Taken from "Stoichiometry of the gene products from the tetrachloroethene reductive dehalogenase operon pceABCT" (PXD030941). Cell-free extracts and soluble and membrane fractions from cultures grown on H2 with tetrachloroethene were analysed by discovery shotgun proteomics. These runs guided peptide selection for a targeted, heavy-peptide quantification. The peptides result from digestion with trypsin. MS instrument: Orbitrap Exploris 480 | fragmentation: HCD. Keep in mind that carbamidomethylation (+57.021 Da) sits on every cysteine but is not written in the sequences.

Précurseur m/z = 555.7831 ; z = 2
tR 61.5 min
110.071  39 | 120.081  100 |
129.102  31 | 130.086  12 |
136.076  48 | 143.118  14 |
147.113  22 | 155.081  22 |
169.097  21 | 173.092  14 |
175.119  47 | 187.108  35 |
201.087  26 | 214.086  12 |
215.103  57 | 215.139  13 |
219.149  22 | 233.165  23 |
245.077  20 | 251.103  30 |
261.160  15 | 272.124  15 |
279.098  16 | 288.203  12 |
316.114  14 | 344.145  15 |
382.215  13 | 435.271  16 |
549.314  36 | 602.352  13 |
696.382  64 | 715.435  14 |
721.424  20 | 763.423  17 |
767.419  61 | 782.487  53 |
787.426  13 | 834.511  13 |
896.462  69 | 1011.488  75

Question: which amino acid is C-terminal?
R, that is, arginine.

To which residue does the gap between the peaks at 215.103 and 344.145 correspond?
The peaks are 129.042 apart, matching glutamate (E) with residue mass 129.043.

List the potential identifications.
VDEAFNFIR
Confidence: confident

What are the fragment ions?
120.081: Imm-F, 173.092: int(EA-CO), 175.119: y1, 187.108: a2, 201.087: int(EA), 215.103: b2, 233.165: int(FI-CO), 245.077: int(DE), 261.160: int(FI), 288.203: y2, 316.114: int(DEA), 344.145: b3, 435.271: y3, 549.314: y4, 696.382: y5, 767.419: y6, 896.462: y7, 1011.488: y8